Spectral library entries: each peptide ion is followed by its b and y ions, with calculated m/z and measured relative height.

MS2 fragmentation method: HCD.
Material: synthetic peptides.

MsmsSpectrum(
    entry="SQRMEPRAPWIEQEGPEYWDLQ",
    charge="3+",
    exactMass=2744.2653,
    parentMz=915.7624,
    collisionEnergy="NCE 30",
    ms2={147.076: (98, "y(1)"), 216.098: (1, "b(2)"), 260.160: (46, "y(2)"), 372.199: (3, "b(3)"), 375.187: (8, "y(3)"), 443.222: (4, "b(7)++"), 478.740: (4, "b(8)++"), 503.239: (1, "b(4)"), 561.267: (8, "y(4)"), 620.306: (10, "b(10)++"), 632.282: (27, "b(5)"), 676.848: (20, "b(11)++"), 724.330: (3, "y(5)"), 741.370: (26, "b(12)++"), 805.399: (21, "b(13)++"), 869.920: (50, "b(14)++"), 885.436: (3, "b(7)"), 898.431: (38, "b(15)++"), 946.957: (4, "b(16)++"), 950.425: (1, "y(7)"), 956.473: (2, "b(8)"), 1007.447: (2, "y(8)"), 1011.479: (94, "b(17)++"), 1093.010: (49, "b(18)++"), 1186.050: (16, "b(19)++"), 1187.544: (3, "y(19)++"), 1243.563: (100, "b(20)++"), 1300.105: (15, "b(21)++"), 1481.732: (1, "b(12)")}
)

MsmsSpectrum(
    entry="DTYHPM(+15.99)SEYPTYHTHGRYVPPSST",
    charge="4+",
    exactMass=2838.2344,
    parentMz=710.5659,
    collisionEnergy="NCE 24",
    ms2={120.066: (57, "y(1)"), 207.098: (43, "y(2)"), 217.082: (12, "b(2)"), 488.235: (32, "y(5)"), 489.187: (15, "b(8)++"), 517.204: (23, "b(4)"), 567.278: (12, "y(15)+++"), 570.719: (18, "b(9)++"), 697.299: (54, "b(17)+++"), 784.676: (41, "b(19)+++"), 817.027: (12, "b(20)+++"), 850.413: (71, "y(15)++"), 875.061: (31, "y(22)+++"), 878.389: (100, "b(22)+++"), 906.468: (10, "y(8)"), 907.399: (62, "b(23)+++"), 931.945: (12, "y(16)++"), 977.367: (40, "b(8)"), 1140.430: (10, "b(9)"), 1176.511: (19, "b(19)++")}
)

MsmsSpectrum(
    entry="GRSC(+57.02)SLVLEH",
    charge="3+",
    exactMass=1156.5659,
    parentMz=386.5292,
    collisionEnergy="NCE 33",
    ms2={156.077: (100, "y(1)"), 214.130: (3, "b(2)"), 249.140: (1, "y(4)++"), 285.119: (14, "y(2)"), 301.162: (5, "b(3)"), 398.203: (14, "y(3)"), 461.193: (8, "b(4)"), 497.272: (12, "y(4)"), 548.225: (26, "b(5)"), 661.309: (9, "b(6)")}
)

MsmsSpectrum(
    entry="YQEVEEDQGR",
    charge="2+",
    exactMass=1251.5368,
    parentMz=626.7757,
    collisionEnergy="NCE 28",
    ms2={175.119: (4, "y(1)"), 232.140: (5, "y(2)"), 292.129: (62, "b(2)"), 360.199: (7, "y(3)"), 421.172: (30, "b(3)"), 475.226: (11, "y(4)"), 520.240: (7, "b(4)"), 545.244: (9, "y(9)++"), 604.269: (16, "y(5)"), 733.311: (48, "y(6)"), 832.380: (41, "y(7)"), 961.422: (100, "y(8)")}
)

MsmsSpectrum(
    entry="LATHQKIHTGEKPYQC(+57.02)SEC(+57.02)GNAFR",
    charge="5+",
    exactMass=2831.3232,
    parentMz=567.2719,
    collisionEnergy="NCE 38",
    ms2={175.119: (69, "y(1)"), 185.128: (26, "b(2)"), 197.116: (3, "y(3)++"), 254.137: (1, "y(4)++"), 286.176: (5, "b(3)"), 322.187: (75, "y(2)"), 362.663: (7, "y(6)++"), 393.224: (100, "y(3)"), 396.740: (2, "b(7)++"), 406.219: (5, "b(11)+++"), 423.235: (10, "b(4)"), 465.269: (18, "b(8)++"), 507.267: (59, "y(4)"), 515.793: (8, "b(9)++"), 544.304: (2, "b(10)++"), 551.294: (14, "b(5)"), 564.289: (100, "y(5)"), 578.309: (9, "b(15)+++"), 608.825: (22, "b(11)++"), 660.663: (5, "b(17)+++"), 672.873: (13, "b(12)++"), 679.389: (8, "b(6)"), 703.678: (5, "b(18)+++"), 721.399: (3, "b(13)++"), 724.320: (36, "y(6)"), 792.473: (8, "b(7)"), 802.931: (6, "b(14)++"), 853.362: (3, "y(7)"), 866.960: (6, "b(15)++"), 929.532: (6, "b(8)"), 946.975: (3, "b(16)++"), 1216.643: (5, "b(11)")}
)

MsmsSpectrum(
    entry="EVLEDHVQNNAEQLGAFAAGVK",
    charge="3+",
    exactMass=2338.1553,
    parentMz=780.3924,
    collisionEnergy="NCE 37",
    ms2={147.113: (55, "y(1)"), 229.118: (31, "b(2)"), 303.203: (25, "y(3)"), 374.240: (33, "y(4)"), 445.277: (30, "y(5)"), 592.345: (34, "y(6)"), 663.382: (22, "y(7)"), 720.404: (100, "y(8)"), 723.331: (35, "b(6)"), 822.399: (21, "b(7)"), 833.488: (46, "y(9)"), 950.458: (28, "b(8)"), 961.547: (15, "y(10)"), 1064.501: (21, "b(9)"), 1090.589: (21, "y(11)")}
)

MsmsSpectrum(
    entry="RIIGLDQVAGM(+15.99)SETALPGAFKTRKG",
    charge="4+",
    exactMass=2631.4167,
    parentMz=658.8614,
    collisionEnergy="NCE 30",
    ms2={197.131: (3, "y(5)+++"), 270.192: (5, "b(2)"), 277.195: (2, "b(5)++"), 334.708: (9, "b(6)++"), 368.727: (2, "y(6)++"), 383.277: (15, "b(3)"), 398.737: (19, "b(7)++"), 440.298: (9, "b(4)"), 448.272: (16, "b(8)++"), 461.283: (5, "y(4)"), 481.283: (39, "y(9)++"), 483.790: (6, "b(9)++"), 512.301: (5, "b(10)++"), 537.284: (9, "y(15)+++"), 537.825: (8, "y(10)++"), 553.382: (26, "b(5)"), 573.343: (10, "y(11)++"), 579.970: (6, "y(17)+++"), 589.378: (2, "y(5)"), 612.993: (3, "y(18)+++"), 623.867: (31, "y(12)++"), 668.409: (36, "b(6)"), 688.388: (19, "y(13)++"), 731.904: (52, "y(14)++"), 788.418: (3, "y(23)+++"), 796.468: (100, "b(7)"), 805.422: (16, "y(15)++"), 833.933: (65, "y(16)++"), 864.505: (4, "y(8)"), 869.451: (63, "y(17)++"), 895.536: (31, "b(8)"), 918.985: (7, "y(18)++"), 961.558: (60, "y(9)"), 966.573: (16, "b(9)"), 1023.595: (11, "b(10)"), 1246.727: (2, "y(12)")}
)

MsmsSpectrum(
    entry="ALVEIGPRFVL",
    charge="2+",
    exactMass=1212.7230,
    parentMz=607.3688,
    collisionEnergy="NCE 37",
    ms2={132.102: (8, "y(1)"), 185.128: (77, "b(2)"), 284.197: (26, "b(3)"), 413.239: (13, "b(4)"), 631.393: (31, "y(5)"), 688.414: (100, "y(6)"), 801.498: (78, "y(7)"), 930.541: (83, "y(8)"), 1029.609: (49, "y(9)")}
)

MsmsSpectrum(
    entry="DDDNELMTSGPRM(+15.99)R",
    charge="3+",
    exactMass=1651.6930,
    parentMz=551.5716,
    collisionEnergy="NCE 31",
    ms2={175.119: (7, "y(1)"), 231.061: (45, "b(2)"), 316.668: (5, "y(5)++"), 346.088: (14, "b(3)"), 360.185: (4, "y(6)++"), 410.708: (29, "y(7)++"), 460.131: (5, "b(4)"), 476.229: (90, "y(8)++"), 532.771: (100, "y(9)++"), 589.174: (11, "b(5)"), 597.292: (54, "y(10)++"), 654.313: (47, "y(11)++"), 711.827: (63, "y(12)++"), 769.340: (5, "y(13)++")}
)